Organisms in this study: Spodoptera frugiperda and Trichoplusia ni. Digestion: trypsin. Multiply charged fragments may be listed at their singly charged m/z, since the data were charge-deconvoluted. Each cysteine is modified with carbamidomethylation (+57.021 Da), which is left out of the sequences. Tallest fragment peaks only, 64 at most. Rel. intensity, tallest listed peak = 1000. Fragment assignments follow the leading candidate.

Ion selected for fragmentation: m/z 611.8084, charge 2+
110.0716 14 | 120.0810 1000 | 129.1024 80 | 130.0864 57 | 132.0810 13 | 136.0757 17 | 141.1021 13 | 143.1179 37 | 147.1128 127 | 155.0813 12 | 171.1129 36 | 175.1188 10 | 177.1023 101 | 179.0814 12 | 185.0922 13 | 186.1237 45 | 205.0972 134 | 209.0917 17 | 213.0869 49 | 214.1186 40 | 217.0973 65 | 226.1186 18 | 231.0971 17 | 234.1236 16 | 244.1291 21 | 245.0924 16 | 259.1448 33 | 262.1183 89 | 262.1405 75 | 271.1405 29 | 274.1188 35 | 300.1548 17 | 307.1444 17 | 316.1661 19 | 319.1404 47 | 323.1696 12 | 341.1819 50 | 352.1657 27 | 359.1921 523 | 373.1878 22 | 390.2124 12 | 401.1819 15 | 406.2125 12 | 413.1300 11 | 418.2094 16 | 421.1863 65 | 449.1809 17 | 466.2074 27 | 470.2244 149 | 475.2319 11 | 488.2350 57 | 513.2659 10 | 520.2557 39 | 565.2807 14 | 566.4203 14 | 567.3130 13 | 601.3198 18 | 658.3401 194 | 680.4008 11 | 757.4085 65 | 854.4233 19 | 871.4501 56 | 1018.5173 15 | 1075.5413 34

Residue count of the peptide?
11 residues long.

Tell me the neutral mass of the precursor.
It comes to 1221.602 Da, via (m/z − 1.00728) × 2.

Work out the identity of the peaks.
| m/z | ion |
|---|---|
| 147.11 | y1 |
| 262.14 | y2 |
| 359.19 | y3 |
| 488.24 | y4 |
| 601.32 | y5 |
| 658.34 | y6 |
| 757.41 | y7 |
| 871.45 | y8 |
| 1018.52 | y9 |
| 1075.54 | y10 |
| 205.10 | b2 |
| 352.17 | b3 |
| 466.21 | b4 |
| 565.28 | b5 |
| 129.10 | y1-H2O |
| 130.09 | y1-NH3 |
| 244.13 | y2-H2O |
| 341.18 | y3-H2O |
| 470.22 | y4-H2O |
| 854.42 | y8-NH3 |
| 449.18 | b4-NH3 |
| 177.10 | a2 |
| 143.12 | internal GI-CO |
| 171.11 | internal GI |
| 185.09 | internal PD-CO |
| 186.12 | internal NV-CO |
| 213.09 | internal PD |
| 214.12 | internal NV |
| 234.12 | internal FN-CO |
| 262.12 | internal FN |
| 271.14 | internal NVG |
| 300.15 | internal GIE |
| 319.14 | internal GFN |
| 418.21 | internal GFNV |
| 120.08 | F immonium |

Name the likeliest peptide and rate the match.
FGFNVGIEPDK, probability 99%

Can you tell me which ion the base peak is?
Peak at m/z 120.0810, assigned F immonium: the immonium ion of phenylalanine.

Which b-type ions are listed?
b2, b3, b4 and b5.

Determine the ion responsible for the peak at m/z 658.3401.
m/z 658.3401 corresponds to y6, i.e. the last 6 residues (GIEPDK), charge 1+.

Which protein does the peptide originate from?
Mediator of DNA damage checkpoint protein 1 (LOC118266838, A0A9R0E560, Spodoptera frugiperda), residues 660 to 670; number of other genes with the same peptide: 2.